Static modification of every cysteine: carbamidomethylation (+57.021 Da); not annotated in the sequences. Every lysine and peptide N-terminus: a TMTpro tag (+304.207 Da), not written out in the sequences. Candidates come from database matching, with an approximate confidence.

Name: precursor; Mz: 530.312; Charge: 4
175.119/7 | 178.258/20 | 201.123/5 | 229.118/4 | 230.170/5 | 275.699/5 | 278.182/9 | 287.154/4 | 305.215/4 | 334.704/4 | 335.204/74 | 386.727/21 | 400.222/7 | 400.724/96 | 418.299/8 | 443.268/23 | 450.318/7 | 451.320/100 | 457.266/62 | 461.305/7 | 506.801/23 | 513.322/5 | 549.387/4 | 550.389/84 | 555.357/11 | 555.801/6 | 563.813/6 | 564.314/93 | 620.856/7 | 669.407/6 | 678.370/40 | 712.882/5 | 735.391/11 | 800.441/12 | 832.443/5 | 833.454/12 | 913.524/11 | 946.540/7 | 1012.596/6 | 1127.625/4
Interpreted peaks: y1 +K = 451.32; y2 +V = 550.39; y2++ = 275.70; b1 +L = 418.30; b2 +H = 555.36; b2++ = 278.18; b3 +N = 669.41; b3++ = 335.20; b4 +M = 800.44; b4++ = 400.72; b5 +I = 913.52; b5++ = 457.27; b6 +V = 1012.60; b6++ = 506.80; b7 +D = 1127.63; b7++ = 564.31; b8++ +L = 620.86; b9++ +D = 678.37; b10++ +N = 735.39; b7-NH3++ = 555.80; int DL-CO = 201.12; int DL = 229.12; intact tag = 305.22
ID: LHNMIVDLDNVVK, 0.99
Modified residues: only the fixed ones
Monoisotopic mass: 2117.2164 Da
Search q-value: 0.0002
Protein match: MICOS complex subunit Mic60 (Immt, Q8CAQ8)
Species: Mus musculus
Precursor neutral mass: 2117.219 Da
Residues whose order the peaks leave open: none

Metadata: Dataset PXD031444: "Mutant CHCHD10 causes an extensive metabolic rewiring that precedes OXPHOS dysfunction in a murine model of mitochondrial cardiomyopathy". Sample from Mus musculus. Conditions of this sample: material: heart. The digesting enzyme was trypsin. Precursors were fragmented using HCD; instrument: Orbitrap Fusion Lumos.